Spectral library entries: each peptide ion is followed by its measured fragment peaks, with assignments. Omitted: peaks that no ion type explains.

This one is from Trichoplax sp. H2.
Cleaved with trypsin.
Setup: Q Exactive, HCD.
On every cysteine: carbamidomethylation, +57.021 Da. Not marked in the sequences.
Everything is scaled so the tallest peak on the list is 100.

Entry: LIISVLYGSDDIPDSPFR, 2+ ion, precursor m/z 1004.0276
175.119: 30 (y1+); 199.180: 63 (a2+); 227.175: 86 (b2+)
282.179: 40 (int(ISV-H2O)); 300.191: 15 (int(ISV)); 314.206: 7 (int(IIS))
340.258: 14 (b3+); 409.279: 35 (b4-H2O+); 413.273: 16 (int(IISV))
419.239: 30 (y3+); 427.286: 9 (b4+); 506.271: 74 (y4+)
508.346: 58 (b5-H2O+); 526.358: 29 (b5+); 544.242: 8 (int(PDSPF))
603.281: 8 (y11++); 621.427: 8 (b6-H2O+); 639.443: 10 (b6+)
718.349: 100 (y6+); 831.434: 43 (y7+); 1061.479: 12 (y9+)
1148.514: 17 (y10+); 1205.534: 77 (y11+); 1368.607: 69 (y12+)
1481.687: 39 (y13+); 1667.781: 9 (y15+)
Chance of being right: 0.99

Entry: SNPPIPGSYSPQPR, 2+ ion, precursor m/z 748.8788
195.113: 2 (int(PP)); 202.082: 13 (b2+); 308.196: 32 (int(PPI))
379.161: 2 (b4-NH3+); 396.189: 6 (b4+); 492.246: 2 (b5-NH3+)
494.744: 7 (y9++); 497.284: 2 (y4+); 584.315: 1 (y5+)
648.339: 100 (y12++); 891.430: 2 (y8+); 988.483: 54 (y9+)
1198.616: 13 (y11+)
Chance of being right: 0.99